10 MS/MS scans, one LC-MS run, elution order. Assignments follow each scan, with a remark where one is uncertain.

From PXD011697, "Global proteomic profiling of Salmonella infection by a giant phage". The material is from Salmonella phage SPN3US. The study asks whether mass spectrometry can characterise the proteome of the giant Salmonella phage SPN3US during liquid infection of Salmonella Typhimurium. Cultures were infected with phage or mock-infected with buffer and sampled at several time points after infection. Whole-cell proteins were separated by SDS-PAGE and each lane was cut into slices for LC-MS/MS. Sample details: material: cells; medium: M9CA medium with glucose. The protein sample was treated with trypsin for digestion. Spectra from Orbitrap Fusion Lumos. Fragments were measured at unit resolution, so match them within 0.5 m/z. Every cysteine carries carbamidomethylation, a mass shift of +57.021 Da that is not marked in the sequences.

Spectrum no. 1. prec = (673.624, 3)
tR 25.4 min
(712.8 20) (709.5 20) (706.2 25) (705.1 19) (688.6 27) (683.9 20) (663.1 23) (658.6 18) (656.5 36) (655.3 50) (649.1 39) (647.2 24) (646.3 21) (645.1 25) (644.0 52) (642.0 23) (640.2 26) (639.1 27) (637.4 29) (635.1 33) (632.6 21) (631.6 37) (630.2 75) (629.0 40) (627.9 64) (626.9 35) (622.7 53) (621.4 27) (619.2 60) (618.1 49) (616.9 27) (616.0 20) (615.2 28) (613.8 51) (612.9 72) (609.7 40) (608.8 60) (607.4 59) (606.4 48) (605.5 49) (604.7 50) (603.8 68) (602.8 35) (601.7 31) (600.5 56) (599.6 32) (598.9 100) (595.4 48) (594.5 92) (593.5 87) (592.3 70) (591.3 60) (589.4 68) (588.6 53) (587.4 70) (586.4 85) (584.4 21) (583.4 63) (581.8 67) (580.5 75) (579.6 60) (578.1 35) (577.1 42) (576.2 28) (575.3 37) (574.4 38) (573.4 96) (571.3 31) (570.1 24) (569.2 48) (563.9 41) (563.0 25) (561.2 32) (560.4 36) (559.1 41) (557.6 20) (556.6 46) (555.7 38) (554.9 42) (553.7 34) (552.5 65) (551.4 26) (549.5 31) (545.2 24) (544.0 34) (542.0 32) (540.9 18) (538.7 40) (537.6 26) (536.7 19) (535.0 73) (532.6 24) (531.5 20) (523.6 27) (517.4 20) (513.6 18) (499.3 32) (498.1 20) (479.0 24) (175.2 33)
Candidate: not identified
Precursor neutral mass: 2017.850 Da

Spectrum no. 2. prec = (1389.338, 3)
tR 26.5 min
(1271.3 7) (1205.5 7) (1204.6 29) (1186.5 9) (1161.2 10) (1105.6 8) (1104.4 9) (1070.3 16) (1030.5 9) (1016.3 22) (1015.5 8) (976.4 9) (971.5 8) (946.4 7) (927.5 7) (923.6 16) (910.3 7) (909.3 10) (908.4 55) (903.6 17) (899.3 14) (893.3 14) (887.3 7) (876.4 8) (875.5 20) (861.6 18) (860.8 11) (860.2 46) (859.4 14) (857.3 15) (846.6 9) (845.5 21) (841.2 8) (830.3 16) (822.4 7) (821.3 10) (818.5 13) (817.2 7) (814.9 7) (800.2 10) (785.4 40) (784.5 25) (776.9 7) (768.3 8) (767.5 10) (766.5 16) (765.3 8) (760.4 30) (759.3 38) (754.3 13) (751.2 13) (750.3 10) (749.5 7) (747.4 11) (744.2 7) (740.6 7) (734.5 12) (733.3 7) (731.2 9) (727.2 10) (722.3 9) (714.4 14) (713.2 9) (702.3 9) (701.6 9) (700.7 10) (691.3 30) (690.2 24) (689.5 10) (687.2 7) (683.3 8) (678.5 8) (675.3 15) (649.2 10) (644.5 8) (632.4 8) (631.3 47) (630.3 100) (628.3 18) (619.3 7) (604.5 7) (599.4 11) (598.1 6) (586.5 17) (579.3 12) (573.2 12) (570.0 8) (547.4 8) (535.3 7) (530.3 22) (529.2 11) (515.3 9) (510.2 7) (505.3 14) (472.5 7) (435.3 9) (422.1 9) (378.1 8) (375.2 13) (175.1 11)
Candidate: none found
Precursor neutral mass: 4164.992 Da

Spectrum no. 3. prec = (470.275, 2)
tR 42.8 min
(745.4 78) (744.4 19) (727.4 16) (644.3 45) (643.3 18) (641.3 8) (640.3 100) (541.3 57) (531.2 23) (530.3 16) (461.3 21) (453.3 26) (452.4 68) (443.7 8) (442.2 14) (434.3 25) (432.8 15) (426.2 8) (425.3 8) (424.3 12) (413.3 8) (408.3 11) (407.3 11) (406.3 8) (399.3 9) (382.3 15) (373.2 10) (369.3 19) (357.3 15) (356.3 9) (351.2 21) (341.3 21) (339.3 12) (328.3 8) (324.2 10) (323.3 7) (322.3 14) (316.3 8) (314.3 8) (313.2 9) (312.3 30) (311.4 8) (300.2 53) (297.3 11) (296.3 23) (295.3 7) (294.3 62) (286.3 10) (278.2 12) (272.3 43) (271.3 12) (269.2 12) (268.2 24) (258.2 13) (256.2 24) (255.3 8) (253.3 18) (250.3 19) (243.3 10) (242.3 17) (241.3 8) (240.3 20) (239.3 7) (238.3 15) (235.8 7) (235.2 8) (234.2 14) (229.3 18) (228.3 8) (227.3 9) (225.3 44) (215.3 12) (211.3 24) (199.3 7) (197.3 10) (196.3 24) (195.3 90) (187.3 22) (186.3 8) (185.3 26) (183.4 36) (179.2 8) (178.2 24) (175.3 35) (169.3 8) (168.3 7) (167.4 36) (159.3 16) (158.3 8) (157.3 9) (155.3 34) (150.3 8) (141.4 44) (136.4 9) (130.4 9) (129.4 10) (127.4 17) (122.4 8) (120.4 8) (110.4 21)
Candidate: none found
Precursor neutral mass: 938.535 Da

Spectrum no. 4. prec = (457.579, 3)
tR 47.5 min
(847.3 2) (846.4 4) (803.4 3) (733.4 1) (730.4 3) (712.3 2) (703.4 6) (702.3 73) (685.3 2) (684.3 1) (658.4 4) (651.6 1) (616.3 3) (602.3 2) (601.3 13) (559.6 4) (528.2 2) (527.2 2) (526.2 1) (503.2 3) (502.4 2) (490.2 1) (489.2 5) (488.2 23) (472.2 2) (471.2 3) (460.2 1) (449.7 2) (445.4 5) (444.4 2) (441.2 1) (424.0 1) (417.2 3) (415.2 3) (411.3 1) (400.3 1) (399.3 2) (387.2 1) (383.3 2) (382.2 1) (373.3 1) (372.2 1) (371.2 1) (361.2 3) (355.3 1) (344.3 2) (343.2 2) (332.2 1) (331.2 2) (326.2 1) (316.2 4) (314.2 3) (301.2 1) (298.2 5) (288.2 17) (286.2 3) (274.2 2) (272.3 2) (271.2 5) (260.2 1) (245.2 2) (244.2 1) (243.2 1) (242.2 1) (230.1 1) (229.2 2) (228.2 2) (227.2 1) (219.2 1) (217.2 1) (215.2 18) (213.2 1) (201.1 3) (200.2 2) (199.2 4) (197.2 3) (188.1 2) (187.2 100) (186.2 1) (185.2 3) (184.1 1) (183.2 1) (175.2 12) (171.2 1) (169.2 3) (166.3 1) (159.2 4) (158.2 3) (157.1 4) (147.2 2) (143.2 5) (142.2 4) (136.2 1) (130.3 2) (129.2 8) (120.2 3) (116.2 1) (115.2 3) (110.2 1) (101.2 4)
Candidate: unknown
Precursor neutral mass: 1369.715 Da

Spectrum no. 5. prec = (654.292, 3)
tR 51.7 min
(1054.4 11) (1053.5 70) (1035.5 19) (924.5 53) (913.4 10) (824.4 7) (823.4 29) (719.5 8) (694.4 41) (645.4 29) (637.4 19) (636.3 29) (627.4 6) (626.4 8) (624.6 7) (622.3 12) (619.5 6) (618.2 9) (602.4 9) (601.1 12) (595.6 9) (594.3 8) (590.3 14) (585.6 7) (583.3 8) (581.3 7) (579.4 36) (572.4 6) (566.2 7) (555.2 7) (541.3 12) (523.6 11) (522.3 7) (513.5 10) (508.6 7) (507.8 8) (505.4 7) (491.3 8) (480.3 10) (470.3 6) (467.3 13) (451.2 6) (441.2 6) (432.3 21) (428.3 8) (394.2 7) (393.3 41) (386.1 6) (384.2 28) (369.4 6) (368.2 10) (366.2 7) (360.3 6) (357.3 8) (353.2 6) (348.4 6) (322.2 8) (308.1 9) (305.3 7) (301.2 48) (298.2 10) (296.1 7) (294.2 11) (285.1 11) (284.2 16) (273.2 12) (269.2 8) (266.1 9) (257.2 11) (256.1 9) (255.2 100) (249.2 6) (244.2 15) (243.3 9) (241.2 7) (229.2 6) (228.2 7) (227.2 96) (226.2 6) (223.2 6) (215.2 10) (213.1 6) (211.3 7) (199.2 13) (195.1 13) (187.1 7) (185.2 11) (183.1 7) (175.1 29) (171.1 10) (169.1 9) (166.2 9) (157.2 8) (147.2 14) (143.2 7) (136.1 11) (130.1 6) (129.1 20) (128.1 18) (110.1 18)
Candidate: no peptide assigned
Precursor neutral mass: 1959.854 Da

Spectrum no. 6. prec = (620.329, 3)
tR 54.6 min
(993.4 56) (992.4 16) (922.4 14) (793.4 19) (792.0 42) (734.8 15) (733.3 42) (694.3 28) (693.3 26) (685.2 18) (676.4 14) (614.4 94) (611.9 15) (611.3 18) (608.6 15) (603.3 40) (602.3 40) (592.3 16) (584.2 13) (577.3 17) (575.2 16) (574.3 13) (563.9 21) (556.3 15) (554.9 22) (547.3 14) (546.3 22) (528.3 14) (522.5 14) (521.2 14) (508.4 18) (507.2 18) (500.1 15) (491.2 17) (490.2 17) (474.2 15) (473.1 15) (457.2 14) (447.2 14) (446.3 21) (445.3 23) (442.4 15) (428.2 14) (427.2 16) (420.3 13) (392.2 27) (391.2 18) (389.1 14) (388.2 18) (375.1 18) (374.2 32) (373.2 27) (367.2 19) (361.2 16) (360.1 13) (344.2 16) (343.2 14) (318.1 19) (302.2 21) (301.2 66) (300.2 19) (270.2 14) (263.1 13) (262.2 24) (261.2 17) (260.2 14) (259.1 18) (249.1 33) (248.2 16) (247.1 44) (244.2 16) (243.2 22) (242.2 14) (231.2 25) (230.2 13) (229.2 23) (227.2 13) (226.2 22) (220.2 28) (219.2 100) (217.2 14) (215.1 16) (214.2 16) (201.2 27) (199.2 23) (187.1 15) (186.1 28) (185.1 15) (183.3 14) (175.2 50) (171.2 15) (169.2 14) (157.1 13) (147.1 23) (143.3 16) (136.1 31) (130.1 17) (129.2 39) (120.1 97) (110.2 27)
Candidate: no confident match
Precursor neutral mass: 1857.965 Da

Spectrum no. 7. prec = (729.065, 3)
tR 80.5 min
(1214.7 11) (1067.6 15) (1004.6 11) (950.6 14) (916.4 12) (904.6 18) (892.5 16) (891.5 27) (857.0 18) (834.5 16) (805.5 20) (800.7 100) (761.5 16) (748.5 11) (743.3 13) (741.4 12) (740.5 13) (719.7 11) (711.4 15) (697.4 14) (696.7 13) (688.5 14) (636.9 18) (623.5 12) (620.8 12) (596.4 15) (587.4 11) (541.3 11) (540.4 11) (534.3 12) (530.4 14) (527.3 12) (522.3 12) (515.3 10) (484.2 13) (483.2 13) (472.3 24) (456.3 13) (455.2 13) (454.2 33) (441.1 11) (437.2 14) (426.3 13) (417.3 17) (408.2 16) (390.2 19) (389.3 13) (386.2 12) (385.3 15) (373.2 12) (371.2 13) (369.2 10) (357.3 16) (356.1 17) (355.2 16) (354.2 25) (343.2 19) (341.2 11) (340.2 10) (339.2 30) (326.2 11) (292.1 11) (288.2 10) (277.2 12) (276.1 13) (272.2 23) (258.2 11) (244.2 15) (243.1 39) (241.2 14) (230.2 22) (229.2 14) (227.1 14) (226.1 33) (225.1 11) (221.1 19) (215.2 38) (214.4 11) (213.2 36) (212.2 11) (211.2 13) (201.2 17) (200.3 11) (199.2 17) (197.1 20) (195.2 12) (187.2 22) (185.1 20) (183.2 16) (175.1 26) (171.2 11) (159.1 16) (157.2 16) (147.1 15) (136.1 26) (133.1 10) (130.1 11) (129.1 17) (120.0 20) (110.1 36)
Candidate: unidentified
Precursor neutral mass: 2184.173 Da

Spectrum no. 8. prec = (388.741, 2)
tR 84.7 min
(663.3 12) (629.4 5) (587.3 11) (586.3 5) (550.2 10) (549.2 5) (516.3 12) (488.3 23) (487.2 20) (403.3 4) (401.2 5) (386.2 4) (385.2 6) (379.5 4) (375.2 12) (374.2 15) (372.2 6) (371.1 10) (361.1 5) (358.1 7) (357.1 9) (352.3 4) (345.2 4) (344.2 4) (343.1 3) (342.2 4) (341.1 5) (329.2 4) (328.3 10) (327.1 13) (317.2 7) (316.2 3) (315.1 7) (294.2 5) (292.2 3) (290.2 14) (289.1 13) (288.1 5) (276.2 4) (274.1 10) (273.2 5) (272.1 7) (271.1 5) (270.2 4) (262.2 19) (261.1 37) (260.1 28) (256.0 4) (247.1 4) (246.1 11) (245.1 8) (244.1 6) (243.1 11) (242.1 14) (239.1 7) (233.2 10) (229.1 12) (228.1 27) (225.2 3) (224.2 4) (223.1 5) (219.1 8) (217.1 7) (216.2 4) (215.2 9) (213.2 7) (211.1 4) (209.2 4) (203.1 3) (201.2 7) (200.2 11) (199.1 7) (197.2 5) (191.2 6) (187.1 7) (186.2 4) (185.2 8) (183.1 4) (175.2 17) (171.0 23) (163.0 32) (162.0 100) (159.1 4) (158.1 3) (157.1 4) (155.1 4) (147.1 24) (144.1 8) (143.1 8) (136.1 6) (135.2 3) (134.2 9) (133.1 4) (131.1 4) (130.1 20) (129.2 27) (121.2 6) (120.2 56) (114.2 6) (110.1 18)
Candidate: none found
Precursor neutral mass: 775.467 Da

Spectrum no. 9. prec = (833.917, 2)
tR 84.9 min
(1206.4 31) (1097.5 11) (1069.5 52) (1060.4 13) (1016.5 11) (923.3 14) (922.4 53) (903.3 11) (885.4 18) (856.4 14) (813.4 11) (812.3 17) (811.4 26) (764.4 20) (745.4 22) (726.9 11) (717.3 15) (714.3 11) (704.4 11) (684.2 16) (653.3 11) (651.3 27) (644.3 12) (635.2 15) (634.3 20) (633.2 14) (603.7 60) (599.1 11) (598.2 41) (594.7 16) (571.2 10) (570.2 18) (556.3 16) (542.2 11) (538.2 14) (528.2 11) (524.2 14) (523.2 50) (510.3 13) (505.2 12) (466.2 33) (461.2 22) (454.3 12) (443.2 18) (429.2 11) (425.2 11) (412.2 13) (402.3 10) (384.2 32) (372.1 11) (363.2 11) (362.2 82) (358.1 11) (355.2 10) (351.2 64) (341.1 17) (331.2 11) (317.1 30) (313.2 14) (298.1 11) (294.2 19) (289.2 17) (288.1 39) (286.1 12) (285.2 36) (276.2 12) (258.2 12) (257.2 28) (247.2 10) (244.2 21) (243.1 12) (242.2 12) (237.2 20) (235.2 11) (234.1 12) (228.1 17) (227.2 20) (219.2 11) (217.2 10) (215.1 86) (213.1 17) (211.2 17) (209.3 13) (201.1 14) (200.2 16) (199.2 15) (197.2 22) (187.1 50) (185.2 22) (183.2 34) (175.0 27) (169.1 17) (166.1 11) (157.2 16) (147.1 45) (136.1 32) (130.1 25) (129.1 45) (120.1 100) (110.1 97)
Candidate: not identified
Precursor neutral mass: 1665.819 Da

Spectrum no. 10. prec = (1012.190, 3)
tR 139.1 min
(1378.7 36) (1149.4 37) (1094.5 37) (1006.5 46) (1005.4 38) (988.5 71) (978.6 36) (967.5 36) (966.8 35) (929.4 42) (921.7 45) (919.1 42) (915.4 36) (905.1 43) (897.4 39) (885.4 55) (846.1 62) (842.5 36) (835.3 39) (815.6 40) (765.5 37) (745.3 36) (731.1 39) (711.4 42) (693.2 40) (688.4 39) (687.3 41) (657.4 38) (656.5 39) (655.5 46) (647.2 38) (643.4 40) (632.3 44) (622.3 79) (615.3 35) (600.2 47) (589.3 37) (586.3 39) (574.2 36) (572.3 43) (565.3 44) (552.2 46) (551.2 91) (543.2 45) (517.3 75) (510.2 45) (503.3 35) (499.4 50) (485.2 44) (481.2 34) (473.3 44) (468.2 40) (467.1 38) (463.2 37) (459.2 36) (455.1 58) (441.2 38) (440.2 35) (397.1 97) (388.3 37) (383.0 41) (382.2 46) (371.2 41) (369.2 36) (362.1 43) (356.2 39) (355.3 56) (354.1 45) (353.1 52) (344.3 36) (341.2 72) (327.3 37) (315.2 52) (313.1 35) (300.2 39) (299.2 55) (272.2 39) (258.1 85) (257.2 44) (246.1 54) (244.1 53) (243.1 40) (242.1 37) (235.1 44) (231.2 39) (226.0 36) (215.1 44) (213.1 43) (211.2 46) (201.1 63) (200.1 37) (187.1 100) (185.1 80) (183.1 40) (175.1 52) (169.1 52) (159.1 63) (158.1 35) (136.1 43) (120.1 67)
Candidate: no peptide assigned
Precursor neutral mass: 3033.548 Da